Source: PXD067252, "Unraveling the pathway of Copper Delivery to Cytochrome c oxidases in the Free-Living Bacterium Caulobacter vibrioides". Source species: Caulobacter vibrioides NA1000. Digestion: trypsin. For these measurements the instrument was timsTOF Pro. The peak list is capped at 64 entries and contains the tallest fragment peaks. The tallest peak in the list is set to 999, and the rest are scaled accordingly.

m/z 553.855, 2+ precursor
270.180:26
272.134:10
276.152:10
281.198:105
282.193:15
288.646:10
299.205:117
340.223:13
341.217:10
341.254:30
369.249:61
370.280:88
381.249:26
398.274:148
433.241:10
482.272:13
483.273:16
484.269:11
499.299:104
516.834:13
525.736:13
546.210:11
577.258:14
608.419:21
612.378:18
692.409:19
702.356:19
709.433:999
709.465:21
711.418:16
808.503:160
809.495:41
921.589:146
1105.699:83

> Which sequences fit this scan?
GKLVPIPINR
Match confidence: 0.99
Lower-ranked matches: none

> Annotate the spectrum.
ion	m/z
y4	499.30
y5	612.38
y6	709.43
y7	808.50
y8	921.59
b3	299.21
b4	398.27
b6	608.42
y2-NH3	272.13
y4-NH3	482.27
y6-NH3	692.41
y9-NH3^2+	516.83
b3-H2O	281.20
b4-NH3	381.25
a4	370.28
int(KLV)	341.25

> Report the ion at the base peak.
The signal at m/z 709.433 corresponds to y6, namely the last 6 residues (PIPINR), charge 1+.